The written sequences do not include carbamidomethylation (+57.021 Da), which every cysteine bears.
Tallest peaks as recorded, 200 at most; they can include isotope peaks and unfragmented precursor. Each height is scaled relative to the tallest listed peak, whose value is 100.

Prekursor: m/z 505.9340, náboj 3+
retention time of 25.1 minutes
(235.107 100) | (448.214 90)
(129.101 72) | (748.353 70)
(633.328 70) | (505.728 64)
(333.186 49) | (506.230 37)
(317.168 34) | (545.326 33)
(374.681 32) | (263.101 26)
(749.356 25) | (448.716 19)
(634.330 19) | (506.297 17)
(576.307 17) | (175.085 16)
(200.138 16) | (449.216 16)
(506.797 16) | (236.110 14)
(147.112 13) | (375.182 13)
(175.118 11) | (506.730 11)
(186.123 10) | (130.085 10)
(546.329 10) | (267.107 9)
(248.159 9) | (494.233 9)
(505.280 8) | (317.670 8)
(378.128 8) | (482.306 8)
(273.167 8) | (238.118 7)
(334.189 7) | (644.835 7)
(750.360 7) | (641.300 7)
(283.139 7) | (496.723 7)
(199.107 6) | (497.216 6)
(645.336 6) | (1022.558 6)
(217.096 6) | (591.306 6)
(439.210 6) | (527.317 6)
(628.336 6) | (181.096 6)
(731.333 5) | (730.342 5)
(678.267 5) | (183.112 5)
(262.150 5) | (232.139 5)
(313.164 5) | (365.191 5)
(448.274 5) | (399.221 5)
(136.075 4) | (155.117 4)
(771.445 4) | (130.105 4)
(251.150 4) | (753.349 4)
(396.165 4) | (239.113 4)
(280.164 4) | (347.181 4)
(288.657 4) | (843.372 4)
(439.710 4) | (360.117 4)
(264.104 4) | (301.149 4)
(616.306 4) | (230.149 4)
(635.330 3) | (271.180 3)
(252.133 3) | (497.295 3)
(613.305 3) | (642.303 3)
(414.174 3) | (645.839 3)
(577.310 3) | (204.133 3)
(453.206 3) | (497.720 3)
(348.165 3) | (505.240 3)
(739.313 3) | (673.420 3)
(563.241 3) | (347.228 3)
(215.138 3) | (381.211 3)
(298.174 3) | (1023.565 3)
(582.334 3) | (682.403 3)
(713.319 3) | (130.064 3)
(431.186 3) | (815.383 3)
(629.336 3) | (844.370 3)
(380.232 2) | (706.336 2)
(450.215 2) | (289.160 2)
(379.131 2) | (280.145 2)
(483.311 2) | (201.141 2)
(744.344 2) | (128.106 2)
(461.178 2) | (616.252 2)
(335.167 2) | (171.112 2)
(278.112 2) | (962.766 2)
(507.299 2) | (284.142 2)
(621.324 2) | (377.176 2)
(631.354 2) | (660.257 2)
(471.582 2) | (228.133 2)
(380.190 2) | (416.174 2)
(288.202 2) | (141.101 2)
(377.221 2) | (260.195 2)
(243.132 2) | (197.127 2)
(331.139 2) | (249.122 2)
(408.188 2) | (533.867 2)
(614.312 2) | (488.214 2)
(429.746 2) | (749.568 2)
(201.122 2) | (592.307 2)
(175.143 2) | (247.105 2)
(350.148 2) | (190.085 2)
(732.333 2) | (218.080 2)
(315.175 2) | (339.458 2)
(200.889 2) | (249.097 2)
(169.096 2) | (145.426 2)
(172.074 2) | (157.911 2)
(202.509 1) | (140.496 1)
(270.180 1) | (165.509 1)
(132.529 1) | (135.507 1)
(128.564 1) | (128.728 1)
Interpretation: NLHEFW[Oxidation]KPTVTK [highly likely]
PTMs: oxidation on W6 | Formula: C71H106N18O19 | Share of listed intensity explained: 20% | Bonds covered: 10 of 11 | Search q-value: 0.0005 | Protein: UPF0246 protein Fjoh_4905 (Fjoh_4905, A5FA67) | Location: 142-153
Fragment assignments:
129.101: y(1)-H2O
545.326: y(5)
576.307: y(9)^2
200.138: a(2)
147.112: y(1)
130.085: y(1)-NH3
546.329: y(5) 13C
248.159: y(2)
494.233: b(4)
273.167: y(5)^2
644.835: y(10)^2
641.300: b(5)
645.336: y(10)^2 13C
1022.558: y(8)
527.317: y(5)-H2O
365.191: b(3)
448.274: y(4)
130.105: y(1)-H2O 13C
347.181: b(3)-H2O
843.372: b(6)
230.149: y(2)-H2O
613.305: a(5)
642.303: b(5) 13C
645.839: y(10)^2 13C2
348.165: b(3)-NH3
673.420: y(6)
347.228: y(3)
1023.565: y(8) 13C
815.383: a(6)
844.370: b(6) 13C
201.141: a(2) 13C
228.133: b(2)
614.312: a(5) 13C

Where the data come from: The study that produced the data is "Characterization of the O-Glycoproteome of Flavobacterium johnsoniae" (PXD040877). Sample source (organism): Flavobacterium johnsoniae UW101. Proteolytic enzyme: trypsin. Recorded on Orbitrap Fusion Lumos.